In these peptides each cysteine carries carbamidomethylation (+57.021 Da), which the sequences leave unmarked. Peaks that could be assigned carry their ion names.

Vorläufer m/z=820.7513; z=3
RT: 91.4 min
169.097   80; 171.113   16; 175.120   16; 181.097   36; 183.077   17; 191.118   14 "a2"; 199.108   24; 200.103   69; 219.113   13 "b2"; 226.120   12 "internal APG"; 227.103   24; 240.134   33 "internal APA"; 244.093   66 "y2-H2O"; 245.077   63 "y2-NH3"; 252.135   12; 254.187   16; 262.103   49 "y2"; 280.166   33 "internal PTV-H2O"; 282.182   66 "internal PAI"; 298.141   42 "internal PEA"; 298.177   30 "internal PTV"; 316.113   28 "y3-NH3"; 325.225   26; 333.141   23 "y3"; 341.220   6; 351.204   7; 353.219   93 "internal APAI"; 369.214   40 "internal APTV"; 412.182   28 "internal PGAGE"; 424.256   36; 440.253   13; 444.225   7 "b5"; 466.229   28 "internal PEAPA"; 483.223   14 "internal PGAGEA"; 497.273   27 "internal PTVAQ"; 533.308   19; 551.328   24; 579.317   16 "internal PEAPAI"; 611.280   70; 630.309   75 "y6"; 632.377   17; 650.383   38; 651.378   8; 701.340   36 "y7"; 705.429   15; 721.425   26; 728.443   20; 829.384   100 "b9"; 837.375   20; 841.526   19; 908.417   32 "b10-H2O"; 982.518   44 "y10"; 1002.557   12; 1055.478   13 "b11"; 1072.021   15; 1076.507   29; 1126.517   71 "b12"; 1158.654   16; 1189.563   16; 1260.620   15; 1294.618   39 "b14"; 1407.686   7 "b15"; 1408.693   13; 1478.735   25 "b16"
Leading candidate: FAPGAGEAQPEAPAIAPALAPTVAQD
Certainty: probable
Calculated monoisotopic mass: 2459.2333 Da; Precursor mass error: -0.5 ppm; Explained intensity: 60%; Backbone bonds with an ion: 12 of 25; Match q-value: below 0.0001; Protein match: Peptidoglycan-binding domain 1 protein (Pden_0537, A1AZF5); Protein positions: 387-412; Taxon: Paracoccus denitrificans; Precursor neutral mass: 2459.232 Da; Order taken from the database: F1-A2, P3-A5, G6-Q9, P10-E11, P13-A14, P17-L19, P21-V23, Q25-D26

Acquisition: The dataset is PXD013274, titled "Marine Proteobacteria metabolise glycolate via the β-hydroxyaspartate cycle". The sample was obtained from Paracoccus denitrificans PD1222. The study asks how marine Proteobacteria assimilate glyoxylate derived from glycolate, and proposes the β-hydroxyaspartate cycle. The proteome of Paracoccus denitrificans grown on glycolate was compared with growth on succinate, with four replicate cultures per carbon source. Sample details: strain: PD1222; material: cells; time: mid-exponential phase; extract: SDS lysate, tryptic peptides (SP3). Enzymatic digestion was performed using trypsin. The measurements were made on Q Exactive.